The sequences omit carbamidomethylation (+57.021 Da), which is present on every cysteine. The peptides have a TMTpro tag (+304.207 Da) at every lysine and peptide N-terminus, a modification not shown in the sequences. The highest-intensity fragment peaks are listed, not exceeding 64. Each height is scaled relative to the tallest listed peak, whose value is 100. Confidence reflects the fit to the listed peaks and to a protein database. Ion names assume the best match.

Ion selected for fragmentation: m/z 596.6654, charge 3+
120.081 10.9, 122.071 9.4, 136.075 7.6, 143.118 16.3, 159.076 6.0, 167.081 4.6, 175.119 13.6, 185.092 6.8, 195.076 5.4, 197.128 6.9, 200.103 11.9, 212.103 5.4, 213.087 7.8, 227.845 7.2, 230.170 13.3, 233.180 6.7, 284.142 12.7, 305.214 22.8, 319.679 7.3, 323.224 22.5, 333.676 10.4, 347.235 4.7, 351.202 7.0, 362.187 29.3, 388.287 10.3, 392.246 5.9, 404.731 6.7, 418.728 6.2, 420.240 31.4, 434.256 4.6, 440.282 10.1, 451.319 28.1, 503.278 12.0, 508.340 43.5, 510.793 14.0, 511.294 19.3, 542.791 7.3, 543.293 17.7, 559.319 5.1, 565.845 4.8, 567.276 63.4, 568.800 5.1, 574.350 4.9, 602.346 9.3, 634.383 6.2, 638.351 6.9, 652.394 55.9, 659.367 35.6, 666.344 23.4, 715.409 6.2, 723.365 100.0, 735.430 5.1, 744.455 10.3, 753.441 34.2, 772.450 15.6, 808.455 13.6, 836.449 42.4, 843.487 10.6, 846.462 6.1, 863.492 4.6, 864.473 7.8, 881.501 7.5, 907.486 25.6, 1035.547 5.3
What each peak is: 451.319 [y1]; 508.340 [y2]; 652.394 [y4]; 753.441 [y5]; 881.501 [y6]; 420.240 [b1]; 567.276 [b2]; 666.344 [b3]; 723.365 [b4]; 836.449 [b5]; 907.486 [b6]; 1035.547 [b7]; 634.383 [y4-H2O]; 735.430 [y5-H2O]; 863.492 [y6-H2O]; 864.473 [y6-NH3]; 503.278 [b2-CH4SO]; 602.346 [b3-CH4SO]; 659.367 [b4-CH4SO]; 772.450 [b5-CH4SO]; 843.487 [b6-CH4SO]; 392.246 [a1]; 638.351 [a3]; 808.455 [a5]; 159.076 [int TG]; 200.103 [int AQ]; 305.214 [intact tag]
Call: DM(ox)VGIAQTGSGK
How sure: 99%
Intensity explained: 64%
Bonds covered: 10 of 11
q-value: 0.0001
Protein: Probable ATP-dependent RNA helicase DDX17 (DDX17, Q92841)
Protein positions: 210-221
Protein's organism: Homo sapiens

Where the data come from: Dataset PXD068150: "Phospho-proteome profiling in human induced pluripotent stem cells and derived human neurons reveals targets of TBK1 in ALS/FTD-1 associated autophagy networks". The sample comes from Homo sapiens. Experimental condition: method: TMTpro 18-plex, Orbitrap HCD MS2. The protease used was trypsin. Spectra were acquired by HCD fragmentation.